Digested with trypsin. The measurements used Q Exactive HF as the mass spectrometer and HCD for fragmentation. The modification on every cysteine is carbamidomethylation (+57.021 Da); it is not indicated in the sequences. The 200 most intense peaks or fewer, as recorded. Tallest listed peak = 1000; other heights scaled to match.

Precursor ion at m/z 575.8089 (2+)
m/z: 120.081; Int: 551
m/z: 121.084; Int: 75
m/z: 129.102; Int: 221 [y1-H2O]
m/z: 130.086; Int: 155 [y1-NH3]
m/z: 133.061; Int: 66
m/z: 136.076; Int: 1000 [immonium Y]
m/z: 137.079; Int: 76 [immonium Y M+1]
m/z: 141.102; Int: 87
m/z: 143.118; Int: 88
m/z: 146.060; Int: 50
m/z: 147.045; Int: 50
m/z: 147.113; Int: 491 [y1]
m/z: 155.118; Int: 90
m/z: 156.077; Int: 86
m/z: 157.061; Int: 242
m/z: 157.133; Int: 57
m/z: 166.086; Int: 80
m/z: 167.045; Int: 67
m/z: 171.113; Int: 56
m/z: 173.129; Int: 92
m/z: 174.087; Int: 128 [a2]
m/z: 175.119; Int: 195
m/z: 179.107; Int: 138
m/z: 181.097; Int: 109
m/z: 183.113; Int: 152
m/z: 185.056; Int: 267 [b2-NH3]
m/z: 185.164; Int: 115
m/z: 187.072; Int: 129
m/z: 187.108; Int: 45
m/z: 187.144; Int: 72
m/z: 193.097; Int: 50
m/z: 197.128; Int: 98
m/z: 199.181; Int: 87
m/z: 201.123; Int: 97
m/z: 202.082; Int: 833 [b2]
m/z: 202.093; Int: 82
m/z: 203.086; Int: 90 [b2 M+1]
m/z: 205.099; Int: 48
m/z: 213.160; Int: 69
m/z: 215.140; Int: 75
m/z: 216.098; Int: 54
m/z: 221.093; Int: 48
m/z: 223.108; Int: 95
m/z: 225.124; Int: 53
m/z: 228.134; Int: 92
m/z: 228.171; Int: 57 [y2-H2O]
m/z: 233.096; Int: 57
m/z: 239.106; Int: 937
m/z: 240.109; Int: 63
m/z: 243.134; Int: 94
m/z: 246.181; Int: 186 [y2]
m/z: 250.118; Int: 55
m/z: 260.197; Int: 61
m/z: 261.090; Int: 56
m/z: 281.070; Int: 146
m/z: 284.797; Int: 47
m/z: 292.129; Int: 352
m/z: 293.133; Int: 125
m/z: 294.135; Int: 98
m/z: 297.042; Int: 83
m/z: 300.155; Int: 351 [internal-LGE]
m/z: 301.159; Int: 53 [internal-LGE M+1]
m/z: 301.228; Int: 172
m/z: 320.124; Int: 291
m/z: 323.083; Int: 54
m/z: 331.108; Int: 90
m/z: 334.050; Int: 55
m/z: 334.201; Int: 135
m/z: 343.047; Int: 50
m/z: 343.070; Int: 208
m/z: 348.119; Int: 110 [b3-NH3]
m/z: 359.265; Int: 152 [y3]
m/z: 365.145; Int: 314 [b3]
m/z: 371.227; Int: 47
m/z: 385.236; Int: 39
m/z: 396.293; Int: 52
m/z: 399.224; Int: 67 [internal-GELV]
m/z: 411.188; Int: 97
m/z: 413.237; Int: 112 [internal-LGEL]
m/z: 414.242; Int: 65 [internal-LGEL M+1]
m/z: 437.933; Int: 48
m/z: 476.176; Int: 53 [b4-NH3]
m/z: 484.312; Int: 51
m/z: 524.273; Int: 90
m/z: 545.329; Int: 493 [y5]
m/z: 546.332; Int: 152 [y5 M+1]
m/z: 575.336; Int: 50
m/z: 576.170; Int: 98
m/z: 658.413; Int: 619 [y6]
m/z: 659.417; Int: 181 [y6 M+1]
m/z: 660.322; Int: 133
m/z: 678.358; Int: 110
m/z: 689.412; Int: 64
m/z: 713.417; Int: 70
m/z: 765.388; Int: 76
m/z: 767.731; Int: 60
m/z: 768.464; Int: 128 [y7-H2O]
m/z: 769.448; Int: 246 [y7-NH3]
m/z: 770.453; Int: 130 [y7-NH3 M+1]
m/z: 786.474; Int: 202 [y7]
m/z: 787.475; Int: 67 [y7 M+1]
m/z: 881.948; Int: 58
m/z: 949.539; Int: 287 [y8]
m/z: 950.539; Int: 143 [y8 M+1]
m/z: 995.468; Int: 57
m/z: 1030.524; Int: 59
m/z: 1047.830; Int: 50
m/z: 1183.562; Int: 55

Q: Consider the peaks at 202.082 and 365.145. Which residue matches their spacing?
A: The residue mass of tyrosine (Y) is 163.063, which matches the gap of 163.063.

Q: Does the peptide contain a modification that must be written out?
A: No, there is none to report.

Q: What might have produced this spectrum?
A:
1) SNYQLGELVK, 0.99